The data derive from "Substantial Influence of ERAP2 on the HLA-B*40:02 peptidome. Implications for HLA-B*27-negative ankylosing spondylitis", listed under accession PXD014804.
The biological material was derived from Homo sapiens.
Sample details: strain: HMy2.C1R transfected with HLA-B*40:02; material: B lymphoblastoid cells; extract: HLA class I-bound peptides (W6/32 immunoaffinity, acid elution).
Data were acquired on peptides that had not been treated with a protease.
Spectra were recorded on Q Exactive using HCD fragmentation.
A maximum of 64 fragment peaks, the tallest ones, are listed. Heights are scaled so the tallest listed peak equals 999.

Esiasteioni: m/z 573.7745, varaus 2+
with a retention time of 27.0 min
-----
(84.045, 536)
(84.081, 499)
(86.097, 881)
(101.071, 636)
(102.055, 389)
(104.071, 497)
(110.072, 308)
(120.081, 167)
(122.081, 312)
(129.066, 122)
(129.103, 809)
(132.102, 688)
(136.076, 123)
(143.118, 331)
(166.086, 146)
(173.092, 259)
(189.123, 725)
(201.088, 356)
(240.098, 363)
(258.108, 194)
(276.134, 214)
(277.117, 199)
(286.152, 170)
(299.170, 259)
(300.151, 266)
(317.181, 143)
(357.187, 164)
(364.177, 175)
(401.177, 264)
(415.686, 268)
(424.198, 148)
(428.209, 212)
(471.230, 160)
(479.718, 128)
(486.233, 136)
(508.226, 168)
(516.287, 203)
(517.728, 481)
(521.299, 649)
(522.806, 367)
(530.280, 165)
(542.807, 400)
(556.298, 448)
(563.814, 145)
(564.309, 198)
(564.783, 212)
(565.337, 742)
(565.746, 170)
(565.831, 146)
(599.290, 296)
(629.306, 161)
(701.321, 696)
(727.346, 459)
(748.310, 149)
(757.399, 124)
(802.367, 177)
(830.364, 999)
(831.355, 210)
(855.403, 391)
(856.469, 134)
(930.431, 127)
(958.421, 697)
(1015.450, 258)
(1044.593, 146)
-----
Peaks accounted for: imm. E-18 at 84.05; imm. L/I at 86.10; imm. Q at 101.07; imm. E at 102.06; y1 at 132.10; a2 at 173.09; y2 at 189.12; b2 at 201.09; y3-18 at 299.17; y3-17 at 300.15; y3 at 317.18; b3 at 357.19; b7(2+) at 415.69; y4-18 at 428.21; b8(2+) at 479.72; b4 at 486.23; b9(2+) at 508.23; b6 at 701.32; a7 at 802.37; b7 at 830.36; a8 at 930.43; b8 at 958.42; b9 at 1015.45
Possible sequences:
1. AERESQEQGL (0.99)
Chemical formula: C45H75N15O20 | Precursor error: +2.8 ppm | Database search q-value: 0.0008 | Measured neutral mass: 1145.534 Da | Order not shown by the fragments: A1-E2, S5-Q6